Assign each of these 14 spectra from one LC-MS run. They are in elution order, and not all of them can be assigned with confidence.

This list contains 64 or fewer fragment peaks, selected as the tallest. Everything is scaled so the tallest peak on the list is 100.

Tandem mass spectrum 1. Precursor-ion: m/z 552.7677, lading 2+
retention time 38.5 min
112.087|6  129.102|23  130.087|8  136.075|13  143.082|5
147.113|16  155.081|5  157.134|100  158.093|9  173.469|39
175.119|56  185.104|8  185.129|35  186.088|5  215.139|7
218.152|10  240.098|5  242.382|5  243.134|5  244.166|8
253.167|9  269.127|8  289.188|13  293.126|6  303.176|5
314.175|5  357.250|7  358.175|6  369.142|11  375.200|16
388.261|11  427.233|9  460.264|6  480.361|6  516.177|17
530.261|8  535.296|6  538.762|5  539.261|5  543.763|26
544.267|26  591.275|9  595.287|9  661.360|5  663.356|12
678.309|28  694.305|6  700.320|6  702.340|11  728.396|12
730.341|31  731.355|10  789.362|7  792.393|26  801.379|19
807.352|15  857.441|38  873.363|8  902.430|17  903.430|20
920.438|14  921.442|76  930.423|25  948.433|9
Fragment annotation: 175.119 is y1, 375.200 is y3, 591.275 is y5, 678.309 is y6, 807.352 is y7, 920.438 is y8, 185.104 is b1, 427.233 is b3, 730.341 is b6, 801.379 is b7, 930.423 is b8, 158.093 is y1-NH3, 358.175 is y3-NH3, 902.430 is y8-H2O, 543.763 is precursor-H2O++, 112.087 is Imm-R-NH3, 544.267 is precursor-H2O++ 13C
Plausible peptides:
- [+27.9949]-RLESSEAER - fair, 80%

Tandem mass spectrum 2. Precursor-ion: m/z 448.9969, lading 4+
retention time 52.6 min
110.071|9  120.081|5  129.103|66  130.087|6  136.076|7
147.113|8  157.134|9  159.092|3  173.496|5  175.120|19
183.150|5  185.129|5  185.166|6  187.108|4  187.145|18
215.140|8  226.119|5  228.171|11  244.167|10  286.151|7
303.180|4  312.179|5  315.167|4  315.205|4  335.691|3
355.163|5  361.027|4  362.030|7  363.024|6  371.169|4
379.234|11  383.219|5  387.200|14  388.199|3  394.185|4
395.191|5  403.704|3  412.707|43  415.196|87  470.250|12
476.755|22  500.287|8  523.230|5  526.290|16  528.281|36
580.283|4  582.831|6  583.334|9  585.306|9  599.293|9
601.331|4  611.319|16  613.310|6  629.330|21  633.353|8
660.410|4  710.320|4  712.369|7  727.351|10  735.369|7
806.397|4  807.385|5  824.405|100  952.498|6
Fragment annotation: 175.120 is y1, 312.179 is y2, 383.219 is y3, 470.250 is y4, 599.293 is y5, 727.351 is y6, 824.405 is y7, 412.707 is y7++, 952.498 is y8, 476.755 is y8++, 526.290 is y9++, 582.831 is y10++, 633.353 is y11++, 286.151 is b2, 415.196 is b3, 528.281 is b4, 629.330 is b5, 315.167 is b5++, 710.320 is y6-NH3, 806.397 is y7-H2O, 807.385 is y7-NH3, 403.704 is y7-H2O++, 611.319 is b5-H2O, 387.200 is a3, 500.287 is a4, 601.331 is a5, 187.145 is IT-CO internal, 215.140 is IT internal, 226.119 is PQ internal, 228.171 is VK internal, 355.163 is PQE internal, 110.071 is Imm-H, 583.334 is y10++ 13C
Plausible peptides:
- [+27.9949]-RTEITIVKPQESAHR - fair, 75%
- RT[+27.9949]EITIVKPQESAHR - speculative, 10%

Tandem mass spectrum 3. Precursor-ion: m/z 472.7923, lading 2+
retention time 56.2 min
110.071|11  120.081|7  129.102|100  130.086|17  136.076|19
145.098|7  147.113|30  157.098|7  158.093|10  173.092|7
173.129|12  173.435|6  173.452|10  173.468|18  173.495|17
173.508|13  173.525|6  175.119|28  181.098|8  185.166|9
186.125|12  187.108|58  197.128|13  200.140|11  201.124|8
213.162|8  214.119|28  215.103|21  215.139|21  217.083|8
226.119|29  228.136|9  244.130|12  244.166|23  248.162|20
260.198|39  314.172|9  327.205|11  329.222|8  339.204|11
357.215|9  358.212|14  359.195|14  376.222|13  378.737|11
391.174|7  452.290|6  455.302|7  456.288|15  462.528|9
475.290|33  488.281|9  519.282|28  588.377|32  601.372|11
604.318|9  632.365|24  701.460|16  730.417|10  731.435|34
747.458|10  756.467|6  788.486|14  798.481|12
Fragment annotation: 147.113 is y1, 248.162 is y2, 376.222 is y3, 475.290 is y4, 588.377 is y5, 701.460 is y6, 788.486 is y7, 157.098 is b1, 244.130 is b2, 357.215 is b3, 798.481 is b7, 130.086 is y1-NH3, 358.212 is y3-H2O, 359.195 is y3-NH3, 226.119 is b2-H2O, 339.204 is b3-H2O, 452.290 is b4-H2O, 129.102 is a1, 329.222 is a3
Plausible peptides:
- [+27.9949]-KSLLVQTK - good, 85%
Precursor error: -0.2 ppm

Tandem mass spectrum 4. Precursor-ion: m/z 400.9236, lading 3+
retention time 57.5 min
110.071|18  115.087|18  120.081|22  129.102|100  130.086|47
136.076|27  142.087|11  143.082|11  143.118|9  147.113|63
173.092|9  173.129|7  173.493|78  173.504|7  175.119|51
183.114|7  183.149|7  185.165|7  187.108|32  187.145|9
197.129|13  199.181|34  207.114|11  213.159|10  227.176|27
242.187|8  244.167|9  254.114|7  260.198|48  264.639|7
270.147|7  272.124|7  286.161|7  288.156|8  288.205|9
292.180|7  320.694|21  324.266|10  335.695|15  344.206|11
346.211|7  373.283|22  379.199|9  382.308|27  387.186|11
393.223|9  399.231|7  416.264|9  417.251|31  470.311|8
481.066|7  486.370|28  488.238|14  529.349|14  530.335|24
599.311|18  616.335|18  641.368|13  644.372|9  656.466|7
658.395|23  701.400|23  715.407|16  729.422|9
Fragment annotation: 147.113 is y1, 260.198 is y2, 373.283 is y3, 187.145 is y3++, 486.370 is y4, 656.466 is y6, 288.156 is b2, 616.335 is b5, 715.407 is b6, 129.102 is y1-H2O, 130.086 is y1-NH3, 242.187 is y2-H2O, 270.147 is b2-H2O, 264.639 is b4-NH3++, 599.311 is b5-NH3
Plausible peptides:
- K[+58.0055]TKEAVLLLK - fair, 75%

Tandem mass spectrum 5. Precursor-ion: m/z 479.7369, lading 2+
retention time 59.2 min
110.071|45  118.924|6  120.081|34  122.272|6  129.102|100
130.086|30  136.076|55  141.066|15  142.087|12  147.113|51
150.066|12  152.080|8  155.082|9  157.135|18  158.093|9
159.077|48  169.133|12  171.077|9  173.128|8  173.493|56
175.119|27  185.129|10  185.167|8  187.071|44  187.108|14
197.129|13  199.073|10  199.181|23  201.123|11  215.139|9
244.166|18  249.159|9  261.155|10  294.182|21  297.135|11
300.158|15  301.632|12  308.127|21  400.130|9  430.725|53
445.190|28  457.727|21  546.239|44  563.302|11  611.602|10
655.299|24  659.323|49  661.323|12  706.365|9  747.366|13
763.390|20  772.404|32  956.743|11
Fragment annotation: 147.113 is y1, 308.127 is y2, 445.190 is y3, 546.239 is y4, 659.323 is y5, 772.404 is y6, 187.071 is b2, 300.158 is b3, 129.102 is y1-H2O, 130.086 is y1-NH3, 159.077 is a2, 400.130 is THC[+58.0055] internal, 110.071 is Imm-H
Plausible peptides:
- DALLTHC[+58.0055]K - firm, 99%
Precursor error: +0.3 ppm

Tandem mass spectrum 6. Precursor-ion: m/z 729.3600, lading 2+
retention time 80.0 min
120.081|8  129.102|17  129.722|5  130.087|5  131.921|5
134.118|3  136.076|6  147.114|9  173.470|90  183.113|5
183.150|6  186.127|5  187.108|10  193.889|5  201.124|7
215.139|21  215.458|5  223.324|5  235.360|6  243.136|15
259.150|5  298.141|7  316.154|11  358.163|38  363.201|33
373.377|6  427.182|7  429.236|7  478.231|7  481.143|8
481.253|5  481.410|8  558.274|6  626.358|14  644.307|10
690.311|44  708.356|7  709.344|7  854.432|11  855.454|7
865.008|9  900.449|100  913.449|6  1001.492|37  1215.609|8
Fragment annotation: 363.201 is y3, 478.231 is y4, 690.311 is y6, 900.449 is y8, 1001.492 is y9, 1215.609 is y11, 243.136 is b2, 358.163 is b3, 558.274 is b5, 215.139 is a2, 183.113 is VT-H2O internal, 201.124 is VT internal, 298.141 is DVT-H2O internal, 316.154 is DVT internal
Plausible peptides:
- IEDVTPIPS[+27.9949]DSTR - good, 85%
Precursor error: +0.6 ppm

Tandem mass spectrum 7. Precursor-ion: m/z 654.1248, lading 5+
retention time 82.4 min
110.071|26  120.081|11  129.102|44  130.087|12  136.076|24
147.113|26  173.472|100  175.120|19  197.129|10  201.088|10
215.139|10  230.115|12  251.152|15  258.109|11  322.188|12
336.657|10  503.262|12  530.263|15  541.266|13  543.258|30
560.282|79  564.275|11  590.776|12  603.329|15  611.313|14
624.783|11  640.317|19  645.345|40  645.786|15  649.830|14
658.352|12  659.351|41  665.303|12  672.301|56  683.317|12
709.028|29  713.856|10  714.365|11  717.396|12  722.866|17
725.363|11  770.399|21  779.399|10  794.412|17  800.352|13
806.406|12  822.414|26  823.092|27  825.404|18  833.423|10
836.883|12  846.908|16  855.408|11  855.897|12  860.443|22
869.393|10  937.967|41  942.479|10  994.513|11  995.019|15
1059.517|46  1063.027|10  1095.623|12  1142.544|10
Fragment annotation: 147.113 is y1, 825.404 is y7, 1059.517 is y9, 530.263 is y9++, 658.352 is y11++, 722.866 is y12++, 779.399 is y13++, 937.967 is y16++, 994.513 is y17++, 1063.027 is y18++, 709.028 is y18+++, 770.399 is y20+++, 823.092 is y22+++, 543.258 is b4, 672.301 is b5, 336.657 is b5++, 800.352 is b6, 1142.544 is b10, 640.317 is b11++, 855.408 is b15++, 129.102 is y1-H2O, 130.087 is y1-NH3, 649.830 is y11-NH3++, 713.856 is y12-H2O++, 869.393 is b7-H2O, 846.908 is b15-NH3++, 197.129 is TL-H2O internal, 215.139 is TL internal, 230.115 is SAA internal, 251.152 is IH internal, 258.109 is QE internal, 322.188 is AIH internal, 110.071 is Imm-H, 120.081 is Imm-F, 995.019 is y17++ 13C
Plausible peptides:
- ERQEEQSAAIHISETLEQKPHFES[+27.9949]STVK - speculative, 15%
- ERQEEQSAAIHISETLEQKPHFESS[+27.9949]TVK - speculative, 15%
- ERQEEQSAAIHISETLEQKPHFESST[+27.9949]VK - speculative, 5%

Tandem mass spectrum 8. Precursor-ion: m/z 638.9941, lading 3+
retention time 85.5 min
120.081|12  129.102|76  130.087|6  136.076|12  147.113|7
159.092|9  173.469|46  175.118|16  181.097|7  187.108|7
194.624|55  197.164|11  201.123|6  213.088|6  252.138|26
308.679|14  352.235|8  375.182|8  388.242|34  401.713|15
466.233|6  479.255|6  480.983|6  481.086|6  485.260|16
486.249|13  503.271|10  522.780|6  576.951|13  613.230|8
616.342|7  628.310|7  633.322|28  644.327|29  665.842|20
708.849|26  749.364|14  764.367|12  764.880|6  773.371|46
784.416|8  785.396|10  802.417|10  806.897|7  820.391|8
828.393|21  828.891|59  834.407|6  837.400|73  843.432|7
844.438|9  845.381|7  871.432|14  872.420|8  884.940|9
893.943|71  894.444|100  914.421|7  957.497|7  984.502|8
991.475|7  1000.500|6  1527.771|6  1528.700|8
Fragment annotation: 175.118 is y1, 388.242 is y3, 194.624 is y3++, 503.271 is y4, 252.138 is y4++, 308.679 is y5++, 802.417 is y7, 401.713 is y7++, 466.233 is y8++, 522.780 is y9++, 644.327 is y11++, 708.849 is y12++, 773.371 is y13++, 837.400 is y14++, 893.943 is y15++, 871.432 is b7, 984.502 is b8, 764.367 is b13++, 485.260 is y4-H2O, 486.249 is y4-NH3, 784.416 is y7-H2O, 785.396 is y7-NH3, 914.421 is y8-NH3, 1528.700 is y13-NH3, 828.393 is y14-H2O++, 828.891 is y14-NH3++, 884.940 is y15-H2O++, 352.235 is b3-H2O, 843.432 is a7, 633.322 is precursor-NH3+++, 159.092 is Imm-W, 894.444 is y15++ 13C
Plausible peptides:
- KLQEEGWLEGELN[+0.9840]GRR - firm, 99%
Precursor error: +0.5 ppm

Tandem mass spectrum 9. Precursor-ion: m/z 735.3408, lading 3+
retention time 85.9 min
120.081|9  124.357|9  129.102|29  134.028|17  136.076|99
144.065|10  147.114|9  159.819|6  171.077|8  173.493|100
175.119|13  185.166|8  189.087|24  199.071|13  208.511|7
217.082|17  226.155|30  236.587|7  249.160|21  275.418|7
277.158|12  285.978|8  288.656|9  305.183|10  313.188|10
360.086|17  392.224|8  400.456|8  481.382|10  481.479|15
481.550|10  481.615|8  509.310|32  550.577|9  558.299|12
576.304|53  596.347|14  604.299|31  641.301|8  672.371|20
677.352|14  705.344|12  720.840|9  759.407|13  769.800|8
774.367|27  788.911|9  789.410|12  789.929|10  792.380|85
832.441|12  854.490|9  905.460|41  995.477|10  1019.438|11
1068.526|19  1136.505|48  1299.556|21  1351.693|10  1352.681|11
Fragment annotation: 147.114 is y1, 305.183 is y3, 392.224 is y4, 576.304 is y6, 288.656 is y6++, 677.352 is y7, 792.380 is y8, 905.460 is y9, 1068.526 is y10, 1351.693 is y13, 788.911 is y15++, 832.441 is y16++, 217.082 is b2, 1136.505 is b10, 1299.556 is b11, 129.102 is y1-H2O, 558.299 is y6-H2O, 774.367 is y8-H2O, 199.071 is b2-H2O, 360.086 is b3-H2O, 1019.438 is b9-H2O, 189.087 is a2, 226.155 is PK internal, 249.160 is YL-CO internal, 277.158 is YL internal, 313.188 is SPK internal, 509.310 is PKPSV internal, 672.371 is PKPSVY internal, 136.076 is Imm-Y, 789.410 is y15++ 13C
Plausible peptides:
- DTC[+58.0055]YSPKPSVYLS[+27.9949]TPSSASK - fair, 75%
- DTC[+58.0055]YSPKPSVYLST[+27.9949]PSSASK - speculative, 10%

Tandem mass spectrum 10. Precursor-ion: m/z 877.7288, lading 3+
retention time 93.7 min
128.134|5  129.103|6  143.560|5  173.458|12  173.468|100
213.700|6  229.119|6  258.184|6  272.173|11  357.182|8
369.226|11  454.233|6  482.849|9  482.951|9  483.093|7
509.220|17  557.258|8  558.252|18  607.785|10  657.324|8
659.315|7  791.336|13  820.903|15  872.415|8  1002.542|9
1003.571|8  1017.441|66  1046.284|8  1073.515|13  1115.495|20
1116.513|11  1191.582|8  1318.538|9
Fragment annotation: nothing assigned
Plausible peptides: no peptide assigned

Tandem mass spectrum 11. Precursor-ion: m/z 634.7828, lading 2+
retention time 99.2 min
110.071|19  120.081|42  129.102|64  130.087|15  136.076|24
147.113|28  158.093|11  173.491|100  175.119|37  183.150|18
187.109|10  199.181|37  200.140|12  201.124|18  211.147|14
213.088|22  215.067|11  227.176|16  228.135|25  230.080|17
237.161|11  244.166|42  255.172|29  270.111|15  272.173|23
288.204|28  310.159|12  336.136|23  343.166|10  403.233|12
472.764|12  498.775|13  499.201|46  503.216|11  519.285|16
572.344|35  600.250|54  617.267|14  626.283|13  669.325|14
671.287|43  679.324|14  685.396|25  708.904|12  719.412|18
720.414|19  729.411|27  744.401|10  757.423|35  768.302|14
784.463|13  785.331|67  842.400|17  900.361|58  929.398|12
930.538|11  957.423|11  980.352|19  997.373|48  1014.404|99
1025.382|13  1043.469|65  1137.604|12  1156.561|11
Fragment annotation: 175.119 is y1, 336.136 is y2, 499.201 is y3, 600.250 is y4, 671.287 is y5, 785.331 is y6, 900.361 is y7, 1014.404 is y8, 255.172 is b2, 669.325 is b6, 158.093 is y1-NH3, 768.302 is y6-NH3, 997.373 is y8-NH3, 237.161 is b2-H2O, 227.176 is a2, 343.166 is IND internal, 136.076 is Imm-Y
Plausible peptides:
- [+27.9949]-IINDNATYC[+58.0055]R - good, 85%
Precursor error: +0.6 ppm

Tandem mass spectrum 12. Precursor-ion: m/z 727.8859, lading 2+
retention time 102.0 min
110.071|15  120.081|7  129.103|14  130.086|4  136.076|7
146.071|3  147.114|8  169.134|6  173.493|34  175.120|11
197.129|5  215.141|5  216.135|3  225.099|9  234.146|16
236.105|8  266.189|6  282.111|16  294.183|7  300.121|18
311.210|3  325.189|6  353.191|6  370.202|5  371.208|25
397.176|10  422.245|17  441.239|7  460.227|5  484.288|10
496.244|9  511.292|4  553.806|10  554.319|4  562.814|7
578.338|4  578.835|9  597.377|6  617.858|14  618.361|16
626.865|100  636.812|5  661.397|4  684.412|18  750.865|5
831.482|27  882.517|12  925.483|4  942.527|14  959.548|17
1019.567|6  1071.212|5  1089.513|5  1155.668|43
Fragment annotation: 147.114 is y1, 234.146 is y2, 371.208 is y3, 484.288 is y4, 597.377 is y5, 684.412 is y6, 831.482 is y7, 959.548 is y8, 1155.668 is y10, 578.338 is y10++, 626.865 is y11++, 300.121 is b3, 397.176 is b4, 496.244 is b5, 129.103 is y1-H2O, 130.086 is y1-NH3, 216.135 is y2-H2O, 353.191 is y3-H2O, 942.527 is y8-NH3, 617.858 is y11-H2O++, 618.361 is y11-NH3++, 282.111 is b3-H2O, 169.134 is PV-CO internal, 197.129 is PV internal, 225.099 is HS internal, 294.183 is PPV internal, 325.189 is PVQ internal, 422.245 is PPVQ internal, 110.071 is Imm-H, 120.081 is Imm-F
Plausible peptides:
- [+27.9949]-SSPPVQFSLLHSK - good, 85%
Precursor error: +0.5 ppm

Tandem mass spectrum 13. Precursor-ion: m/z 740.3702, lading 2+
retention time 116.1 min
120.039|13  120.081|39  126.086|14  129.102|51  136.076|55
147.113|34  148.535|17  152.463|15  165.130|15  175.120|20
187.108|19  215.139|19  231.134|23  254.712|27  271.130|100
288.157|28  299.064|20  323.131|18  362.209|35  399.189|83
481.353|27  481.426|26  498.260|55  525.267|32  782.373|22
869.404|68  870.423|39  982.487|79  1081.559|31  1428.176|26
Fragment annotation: 147.113 is y1, 362.209 is y3, 525.267 is y4, 782.373 is y6, 869.404 is y7, 982.487 is y8, 1081.559 is y9, 271.130 is b2, 399.189 is b3, 498.260 is b4, 129.102 is y1-H2O, 136.076 is Imm-Y
Plausible peptides:
- [+27.9949]-ELQVLSEQYSQK - good, 90%
Precursor error: +0.4 ppm

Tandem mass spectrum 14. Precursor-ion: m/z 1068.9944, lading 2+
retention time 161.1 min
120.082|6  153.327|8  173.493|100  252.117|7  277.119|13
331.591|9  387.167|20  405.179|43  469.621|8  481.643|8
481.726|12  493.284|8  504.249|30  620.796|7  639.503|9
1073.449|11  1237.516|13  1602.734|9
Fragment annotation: 1073.449 is y9, 277.119 is b2, 405.179 is b3, 504.249 is b4, 387.167 is b3-H2O, 120.082 is Imm-F
Plausible peptides:
- [+27.9949]-TFQVLGNLYSEGDC[+58.0055]TYLK - speculative, 35%

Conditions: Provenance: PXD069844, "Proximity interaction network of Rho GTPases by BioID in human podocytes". Taxon: Homo sapiens. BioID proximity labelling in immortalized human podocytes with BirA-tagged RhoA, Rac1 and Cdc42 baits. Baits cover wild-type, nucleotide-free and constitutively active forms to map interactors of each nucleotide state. Cleaved with trypsin. MS instrument: Orbitrap Fusion.